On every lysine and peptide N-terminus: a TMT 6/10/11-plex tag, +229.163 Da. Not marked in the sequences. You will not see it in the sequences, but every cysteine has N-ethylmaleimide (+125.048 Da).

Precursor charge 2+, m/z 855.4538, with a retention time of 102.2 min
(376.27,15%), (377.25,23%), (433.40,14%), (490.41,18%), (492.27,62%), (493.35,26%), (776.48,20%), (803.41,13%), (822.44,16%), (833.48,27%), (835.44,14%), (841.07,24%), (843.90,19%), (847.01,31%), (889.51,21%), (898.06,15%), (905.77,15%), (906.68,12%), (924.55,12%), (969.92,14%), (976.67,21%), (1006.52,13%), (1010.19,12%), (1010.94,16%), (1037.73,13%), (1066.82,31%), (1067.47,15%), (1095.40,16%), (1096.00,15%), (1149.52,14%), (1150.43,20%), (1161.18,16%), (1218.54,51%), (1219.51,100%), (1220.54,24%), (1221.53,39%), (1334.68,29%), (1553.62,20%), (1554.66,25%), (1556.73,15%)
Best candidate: FLACVSQDGFLR
Confidence in the match: fairly confident
Mods: only the fixed ones
Chemical formula: C75[13C]4H121N18[15N]O21S
Theoretical neutral mass: 1708.8810 Da
Share of listed intensity explained: 26%
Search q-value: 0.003
Annotation: y4 at 492.27; b8 at 1218.54; y4 isotope at 493.35; y10 at 1220.54; b1 at 377.25; b2 at 490.41; y7 at 822.44; y9 at 1149.52

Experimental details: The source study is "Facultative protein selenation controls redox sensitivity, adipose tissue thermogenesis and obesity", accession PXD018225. Sample organism: Mus musculus. Digested with trypsin. The measurements used LTQ Orbitrap Velos as the mass spectrometer and CID for fragmentation. Fragment m/z values are accurate only to about 0.5.